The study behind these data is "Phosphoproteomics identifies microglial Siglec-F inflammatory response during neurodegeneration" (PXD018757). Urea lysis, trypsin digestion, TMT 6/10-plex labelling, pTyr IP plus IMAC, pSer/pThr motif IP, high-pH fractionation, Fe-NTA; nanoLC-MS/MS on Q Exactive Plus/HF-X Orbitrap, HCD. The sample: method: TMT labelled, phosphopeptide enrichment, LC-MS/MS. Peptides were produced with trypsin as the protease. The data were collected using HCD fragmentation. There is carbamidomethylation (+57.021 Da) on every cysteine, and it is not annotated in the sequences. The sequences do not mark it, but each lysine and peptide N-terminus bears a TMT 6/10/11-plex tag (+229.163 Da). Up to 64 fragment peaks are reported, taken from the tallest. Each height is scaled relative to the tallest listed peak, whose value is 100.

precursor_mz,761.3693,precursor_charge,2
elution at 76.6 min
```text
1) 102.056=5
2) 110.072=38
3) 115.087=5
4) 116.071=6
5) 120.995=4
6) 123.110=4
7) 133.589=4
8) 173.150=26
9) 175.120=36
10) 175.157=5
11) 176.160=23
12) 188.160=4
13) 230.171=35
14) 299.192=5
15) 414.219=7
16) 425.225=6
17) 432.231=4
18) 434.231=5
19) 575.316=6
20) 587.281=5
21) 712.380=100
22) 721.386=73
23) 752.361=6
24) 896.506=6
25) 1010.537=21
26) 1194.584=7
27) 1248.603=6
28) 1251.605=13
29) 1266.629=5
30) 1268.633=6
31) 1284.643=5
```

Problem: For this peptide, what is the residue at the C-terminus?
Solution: Arginine (R).

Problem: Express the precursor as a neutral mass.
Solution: A neutral mass of 1520.724 Da follows from (m/z − 1.00728) × 2.

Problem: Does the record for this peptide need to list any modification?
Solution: Yes, specifically phosphorylation on S1.

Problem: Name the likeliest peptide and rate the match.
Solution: S[Phospho]DNALHLASER - 0.99

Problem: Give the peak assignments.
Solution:
mz,ion
102.056,immonium E
110.072,immonium H
175.120,y1
230.171,whole tag
414.219,b2-98
425.225,b6-98^2
575.316,y5
712.380,y6
752.361,precursor-18^2
896.506,y8
1010.537,y9